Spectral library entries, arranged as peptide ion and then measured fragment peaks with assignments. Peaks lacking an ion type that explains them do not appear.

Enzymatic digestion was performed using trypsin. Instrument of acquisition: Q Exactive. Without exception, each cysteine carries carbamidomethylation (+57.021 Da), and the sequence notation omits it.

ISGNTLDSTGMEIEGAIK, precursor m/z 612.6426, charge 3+
[102.054, 45] = imm. E
[104.054, 52] = imm. M
[129.103, 100] = y1-18
[130.087, 64] = y1-17
[147.113, 88] = y1
[173.129, 41] = a2
[201.125, 46] = b2
[242.149, 11] = int GAI
[258.109, 22] = int EGA
[258.145, 15] = b3
[260.198, 31] = y2
[360.150, 22] = int SGNT
[371.192, 30] = int IEGA
[388.258, 75] = y4
[455.225, 37] = b5-18
[473.234, 25] = b5
[517.299, 70] = y5
[630.383, 71] = y6
[759.424, 55] = y7
[947.480, 22] = y9
Match confidence: 99%

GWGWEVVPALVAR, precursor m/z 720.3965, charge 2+
[102.055, 4] = imm. E
[141.102, 3] = int PA-28
[158.093, 3] = y1-17
[159.092, 63] = imm. W
[169.096, 10] = int PA
[171.112, 5] = int VA
[175.119, 32] = y1
[185.165, 15] = int LV-28
[197.130, 4] = int VP
[201.123, 7] = int EV-28
[213.161, 4] = int LV
[216.114, 42] = a2
[226.097, 3] = b2-18
[229.119, 7] = int EV
[244.108, 56] = b2
[282.181, 18] = int PAL
[301.128, 7] = b3
[373.149, 14] = int GWE
[381.249, 6] = int VPAL
[609.371, 7] = y6-17
[626.399, 100] = y6
[715.316, 4] = b6
[725.470, 58] = y7
[824.535, 68] = y8
[953.578, 87] = y9
[1196.678, 27] = y11
Match confidence: 98%

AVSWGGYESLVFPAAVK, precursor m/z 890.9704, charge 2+
[115.051, 8] = int GG
[120.082, 37] = imm. F
[129.103, 28] = y1-18
[130.087, 14] = y1-17
[136.076, 100] = imm. Y
[143.118, 40] = a2
[147.113, 30] = y1
[159.092, 86] = imm. W
[169.098, 15] = int PA
[171.113, 28] = b2
[193.098, 12] = int GY-28
[201.124, 5] = int SL
[221.093, 26] = int GY
[240.135, 43] = b3-18
[246.124, 35] = int SW-28
[246.182, 10] = y2
[256.108, 9] = int SW-18
[258.146, 11] = b3
[274.119, 17] = int SW
[278.114, 12] = int GGY
[293.114, 6] = int YE
[301.130, 6] = int WGG
[316.166, 6] = int FPA
[317.220, 13] = y3
[331.141, 9] = int SWG
[339.204, 25] = int PAAV
[387.204, 9] = int FPAA
[407.158, 6] = int GGYE
[485.310, 90] = y5
[632.379, 49] = y6
[731.447, 15] = y7
[844.528, 6] = y8
[931.565, 18] = y9
[1060.616, 8] = y10
[1337.712, 29] = y13
Match confidence: 99%